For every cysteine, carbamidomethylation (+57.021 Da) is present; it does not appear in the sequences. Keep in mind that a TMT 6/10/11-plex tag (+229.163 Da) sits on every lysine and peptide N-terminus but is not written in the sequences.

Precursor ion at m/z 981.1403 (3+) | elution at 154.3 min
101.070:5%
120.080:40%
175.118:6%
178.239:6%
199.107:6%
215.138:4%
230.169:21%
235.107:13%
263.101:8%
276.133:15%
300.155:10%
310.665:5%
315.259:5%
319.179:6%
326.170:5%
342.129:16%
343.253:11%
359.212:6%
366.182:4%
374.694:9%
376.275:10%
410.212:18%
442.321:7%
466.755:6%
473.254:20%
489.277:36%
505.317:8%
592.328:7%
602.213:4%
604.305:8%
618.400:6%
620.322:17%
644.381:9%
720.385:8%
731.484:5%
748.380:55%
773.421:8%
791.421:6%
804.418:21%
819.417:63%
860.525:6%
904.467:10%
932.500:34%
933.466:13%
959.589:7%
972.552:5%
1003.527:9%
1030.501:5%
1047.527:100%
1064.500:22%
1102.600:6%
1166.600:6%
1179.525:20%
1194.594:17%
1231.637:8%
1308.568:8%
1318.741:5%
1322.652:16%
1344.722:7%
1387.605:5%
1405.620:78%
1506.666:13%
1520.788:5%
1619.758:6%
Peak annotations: 175.12 (y1 +R) | 489.28 (y4 +SLN) | 604.31 (y5 +D) | 804.42 (y7 +SL) | 933.47 (y8 +E) | 1064.50 (y9 +M) | 1179.53 (y10 +D) | 1308.57 (y11 +E) | 1405.62 (y12 +P) | 1506.67 (y13 +T) | 1619.76 (y14 +L) | 359.21 (b1 +E) | 473.25 (b2 +N) | 620.32 (b3 +F) | 748.38 (b4 +Q) | 819.42 (b5 +A) | 932.50 (b6 +L) | 1047.53 (b7 +D) | 1194.59 (b8 +F) | 1322.65 (b9 +Q) | 1387.61 (y12-H2O) | 1030.50 (b7-NH3) | 592.33 (a3) | 720.39 (a4) | 791.42 (a5) | 1166.60 (a8) | 199.11 (TP internal) | 215.14 (LT internal) | 235.11 (DF-CO internal) | 263.10 (DF internal) | 276.13 (FQ internal) | 300.16 (ALD internal) | 342.13 (PED internal) | 602.21 (PEDME internal) | 101.07 (Imm-Q) | 120.08 (Imm-F) | 230.17 (whole tag)
Interpretation: ENFQALDFQLTPEDMESLDSLNR
Probability correct: 99%
Chemical formula: C124[13C]4H198N31[15N]O45S | Monoisotopic mass: 2940.4014 Da | Error: -0.8 ppm | Backbone bonds with an ion: 19 of 22 | Organism: Felis catus | Observed mass: 2940.399 Da | Order not shown by the fragments: S17-L18, S20-N22

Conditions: The origin of the sample is Felis catus. Conditions of this sample: material: kidney cortex. For digestion, trypsin was used. Data acquired on Orbitrap Fusion Lumos.